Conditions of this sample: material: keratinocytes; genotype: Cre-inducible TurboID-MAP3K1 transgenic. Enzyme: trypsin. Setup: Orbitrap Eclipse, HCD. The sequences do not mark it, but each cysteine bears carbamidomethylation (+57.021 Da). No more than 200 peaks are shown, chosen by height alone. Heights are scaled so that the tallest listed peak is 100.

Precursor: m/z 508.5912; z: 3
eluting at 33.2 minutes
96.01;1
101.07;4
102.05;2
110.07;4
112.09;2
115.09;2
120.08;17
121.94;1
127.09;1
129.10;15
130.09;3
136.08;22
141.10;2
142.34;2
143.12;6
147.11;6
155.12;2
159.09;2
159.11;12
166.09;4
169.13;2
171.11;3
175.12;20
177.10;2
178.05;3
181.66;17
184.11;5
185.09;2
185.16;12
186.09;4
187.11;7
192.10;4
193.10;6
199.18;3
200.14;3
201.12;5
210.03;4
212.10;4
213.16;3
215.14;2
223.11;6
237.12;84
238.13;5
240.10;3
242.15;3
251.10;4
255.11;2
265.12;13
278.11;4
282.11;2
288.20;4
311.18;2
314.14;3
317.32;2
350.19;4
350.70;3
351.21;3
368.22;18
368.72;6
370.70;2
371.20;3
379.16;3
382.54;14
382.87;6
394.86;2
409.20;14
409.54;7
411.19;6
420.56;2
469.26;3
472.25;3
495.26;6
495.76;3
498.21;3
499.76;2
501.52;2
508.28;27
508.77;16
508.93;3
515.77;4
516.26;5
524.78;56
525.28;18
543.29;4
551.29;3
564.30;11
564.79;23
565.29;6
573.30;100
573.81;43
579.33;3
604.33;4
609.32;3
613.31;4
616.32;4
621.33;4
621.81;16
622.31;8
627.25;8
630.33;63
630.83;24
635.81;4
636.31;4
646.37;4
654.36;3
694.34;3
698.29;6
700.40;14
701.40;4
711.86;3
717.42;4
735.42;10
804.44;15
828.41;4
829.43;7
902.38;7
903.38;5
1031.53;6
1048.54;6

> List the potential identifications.
TYNPPTDFSGLRR (99%)

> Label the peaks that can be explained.
112.09 R-NH3 immonium
120.08 F immonium
136.08 Y immonium
143.12 internal GL-CO
171.11 internal GL
175.12 y1+
184.11 internal NP-CO
212.10 internal NP
237.12 a2+
238.13 a2+ M+1
265.12 b2+
278.11 internal YN
314.14 internal PTD
368.22 y6++
368.72 y6++ M+1
379.16 b3+
382.54 y10+++
382.87 y10+++ M+1
411.19 internal PPTD
515.77 y9-H2O++
516.26 y9-NH3++
524.78 y9++
525.28 y9++ M+1
564.30 y10-H2O++
564.79 y10-NH3++
565.29 y10-NH3++ M+1
573.30 y10++
573.81 y10++ M+1
621.33 y11-H2O++
621.81 y11-NH3++
622.31 y11-NH3++ M+1
630.33 y11++
630.83 y11++ M+1
711.86 y12++
717.42 y6-H2O+
735.42 y6+
1031.53 y9-NH3+
1048.54 y9+